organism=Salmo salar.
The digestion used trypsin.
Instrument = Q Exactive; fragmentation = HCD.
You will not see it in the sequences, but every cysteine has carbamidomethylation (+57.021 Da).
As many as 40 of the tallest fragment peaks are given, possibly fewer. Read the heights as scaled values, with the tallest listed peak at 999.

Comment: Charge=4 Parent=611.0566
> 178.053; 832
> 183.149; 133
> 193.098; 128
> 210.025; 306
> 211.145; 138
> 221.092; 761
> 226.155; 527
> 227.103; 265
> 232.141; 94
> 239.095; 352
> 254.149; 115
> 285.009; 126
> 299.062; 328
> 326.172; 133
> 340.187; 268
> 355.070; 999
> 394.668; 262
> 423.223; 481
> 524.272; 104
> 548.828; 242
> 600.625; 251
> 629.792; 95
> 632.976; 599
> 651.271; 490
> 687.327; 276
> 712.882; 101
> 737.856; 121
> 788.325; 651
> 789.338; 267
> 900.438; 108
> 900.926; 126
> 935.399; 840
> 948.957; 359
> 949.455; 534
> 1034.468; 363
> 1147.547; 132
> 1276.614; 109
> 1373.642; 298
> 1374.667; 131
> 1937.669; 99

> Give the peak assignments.
y2 232.141, y5 651.271, y6 788.325, y6++ 394.668, y7 935.399, y8 1034.468, y9 1147.547, y11 1373.642, y11++ 687.327, y12++ 737.856, y15++ 900.438, y15+++ 600.625, y16++ 948.957, y16+++ 632.976, b2 221.092, y10-H2O++ 629.792, a2 193.098, internal PL-CO 183.149, internal PL 211.145, internal PK 226.155, internal PE 227.103, internal GVP 254.149, internal PLD 326.172, internal PEL 340.187, internal PPLD 423.223, internal PPLDT 524.272, y16++ isotope 949.455

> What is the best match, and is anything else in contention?
1) YGVPKPPLDTPELVFHCQMGR | confident, 99%

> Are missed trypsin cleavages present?
There are none.

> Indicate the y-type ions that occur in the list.
y2, y5, y6, y7, y8, y9, y11, y12, y15 and y16.

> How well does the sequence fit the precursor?
The calculated value is m/z 611.0581, and the resulting error is -2.4 ppm.

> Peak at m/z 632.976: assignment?
The peak at m/z 632.976 comes from y16+++, that is, the last 16 residues (PPLDTPELVFHCQMGR), charge 3+.